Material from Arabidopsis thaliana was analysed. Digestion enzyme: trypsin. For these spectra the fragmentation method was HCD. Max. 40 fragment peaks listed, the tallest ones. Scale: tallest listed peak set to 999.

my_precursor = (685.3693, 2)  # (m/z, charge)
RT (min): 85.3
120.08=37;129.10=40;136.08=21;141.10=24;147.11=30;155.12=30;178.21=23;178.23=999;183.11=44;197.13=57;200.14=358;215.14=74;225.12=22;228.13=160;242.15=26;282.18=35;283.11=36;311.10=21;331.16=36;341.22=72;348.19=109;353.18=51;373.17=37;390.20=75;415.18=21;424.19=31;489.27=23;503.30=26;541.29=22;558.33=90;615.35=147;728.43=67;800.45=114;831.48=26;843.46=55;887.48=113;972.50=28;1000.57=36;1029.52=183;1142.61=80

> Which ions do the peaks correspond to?
y1 +K 147.11, y3 +NS 348.19, y5 +PL 558.33, y6 +G 615.35, y7 +L 728.43, y8 +D 843.46, y9 +E 972.50, y10 +G 1029.52, y11 +L 1142.61, b2 +NL 228.13, b3 +L 341.22, y1-H2O 129.10, y3-NH3 331.16, a2 200.14, int. LGED 415.18

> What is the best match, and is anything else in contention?
NLLGEDLGPLNSK (secure)

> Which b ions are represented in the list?
b2 and b3.

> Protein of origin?
Developmental protein SEPALLATA 1 (SEP1, P29382), residues 111 to 123; it is shared, with other genes numbering 4.